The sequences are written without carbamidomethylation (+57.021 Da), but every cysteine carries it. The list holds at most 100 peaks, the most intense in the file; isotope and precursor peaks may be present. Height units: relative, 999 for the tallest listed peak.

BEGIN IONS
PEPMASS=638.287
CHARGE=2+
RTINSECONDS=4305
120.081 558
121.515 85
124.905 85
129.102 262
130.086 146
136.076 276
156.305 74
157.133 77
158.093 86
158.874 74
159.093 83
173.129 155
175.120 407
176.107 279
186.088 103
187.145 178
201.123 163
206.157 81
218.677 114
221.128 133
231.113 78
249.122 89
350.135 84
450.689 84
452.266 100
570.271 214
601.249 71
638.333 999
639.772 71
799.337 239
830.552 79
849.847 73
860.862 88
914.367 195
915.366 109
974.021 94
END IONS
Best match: FTIDGGDMTYR
Confidence in the match: 0.99
Mods: none; Chemical formula: C55H82N14O19S; Monoisotopic mass: 1274.5601 Da; Cleavages seen: 5 of 10; Protein match: Membrane protein (PMI0736, B4ET48); Observed mass: 1274.559 Da; Order taken from the database: F1-T2, G5-D7, M8-Y10
Ions assigned:
175.120  y1
570.271  y4
799.337  y7
914.367  y8
249.122  b2
158.093  y1-NH3
231.113  b2-H2O
221.128  a2
120.081  immonium F
136.076  immonium Y
915.366  y8 isotope

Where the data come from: Species in the dataset: Candida albicans and Proteus mirabilis HI4320. Experimental condition: strain: HI4320; medium: KBM cell culture medium; treatment: none (unconditioned medium); time: 5 h. The peptides result from digestion with trypsin. Measured on Q Exactive HF.